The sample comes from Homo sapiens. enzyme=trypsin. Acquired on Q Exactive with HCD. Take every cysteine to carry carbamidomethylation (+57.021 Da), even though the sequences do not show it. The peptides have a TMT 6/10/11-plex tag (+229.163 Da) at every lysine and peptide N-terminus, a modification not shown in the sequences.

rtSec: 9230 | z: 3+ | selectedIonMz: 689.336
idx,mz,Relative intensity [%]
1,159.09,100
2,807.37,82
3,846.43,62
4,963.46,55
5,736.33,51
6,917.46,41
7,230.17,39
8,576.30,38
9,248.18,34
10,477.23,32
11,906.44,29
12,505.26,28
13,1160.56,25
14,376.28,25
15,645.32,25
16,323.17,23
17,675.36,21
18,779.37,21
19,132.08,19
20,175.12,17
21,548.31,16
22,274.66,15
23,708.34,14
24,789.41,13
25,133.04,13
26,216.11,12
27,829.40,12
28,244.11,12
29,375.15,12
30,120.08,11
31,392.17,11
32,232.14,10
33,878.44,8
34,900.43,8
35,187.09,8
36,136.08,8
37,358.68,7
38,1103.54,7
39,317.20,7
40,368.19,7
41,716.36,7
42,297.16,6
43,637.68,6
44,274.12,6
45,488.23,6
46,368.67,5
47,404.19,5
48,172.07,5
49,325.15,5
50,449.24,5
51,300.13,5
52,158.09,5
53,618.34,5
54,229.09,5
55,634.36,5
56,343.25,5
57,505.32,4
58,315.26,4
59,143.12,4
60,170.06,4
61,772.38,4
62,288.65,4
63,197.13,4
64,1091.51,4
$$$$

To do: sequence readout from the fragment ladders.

The 3+ precursor at m/z 689.336 corresponds to a neutral mass of 2064.986 Da.

y ions in order from the C-terminus, measured from water plus a proton (19.018):
y1 175.12: +156.10 = R
y2 232.14: +57.02 = G
y3 392.17: +160.03 = C(+57.02)
y4 505.26: +113.09 = L/I
y5 618.34: +113.08 = L/I
y6 675.36: +57.02 = G
y7 789.41: +114.05 = N
y8 846.43: +57.02 = G
y9 917.46: +71.03 = A
y10 1103.54: +186.08 = W
y11 1160.56: +57.02 = G
Delta mass, final y ion to intact peptide (MH+): 905.43 = an unresolved gap

b ions read from the N-terminal end; the starting point is a proton (1.007):
b1 317.20: +316.19 = S with the terminal +229.16
b2 477.23: +160.03 = C(+57.02)
b3 576.30: +99.07 = V
b4 736.33: +160.03 = C(+57.02)
b5 807.37: +71.04 = A
b6 906.44: +99.07 = V
b7 963.46: +57.02 = G

The peptide in the match is SCVCAVGWAGNGILCGR, at 2064.986 Da by calculation. The mass differences alone cannot distinguish L from I.

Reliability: 99%
Peak assignments: 175.12 -> y1, 232.14 -> y2, 392.17 -> y3, 505.26 -> y4, 618.34 -> y5, 675.36 -> y6, 789.41 -> y7, 846.43 -> y8, 917.46 -> y9, 1103.54 -> y10, 1160.56 -> y11, 317.20 -> b1, 477.23 -> b2, 576.30 -> b3, 736.33 -> b4, 807.37 -> b5, 906.44 -> b6, 963.46 -> b7, 158.09 -> y1-NH3, 375.15 -> y3-NH3, 488.23 -> y4-NH3, 772.38 -> y7-NH3, 829.40 -> y8-NH3, 900.43 -> y9-NH3, 449.24 -> a2, 548.31 -> a3, 708.34 -> a4, 779.37 -> a5, 878.44 -> a6, 172.07 -> internal GN, 216.11 -> internal GW-CO, 229.09 -> internal GNG, 244.11 -> internal GW, 274.12 -> internal LC, 300.13 -> internal AGNG, 133.04 -> immonium C(cam), 159.09 -> immonium W, 230.17 -> cleaved tag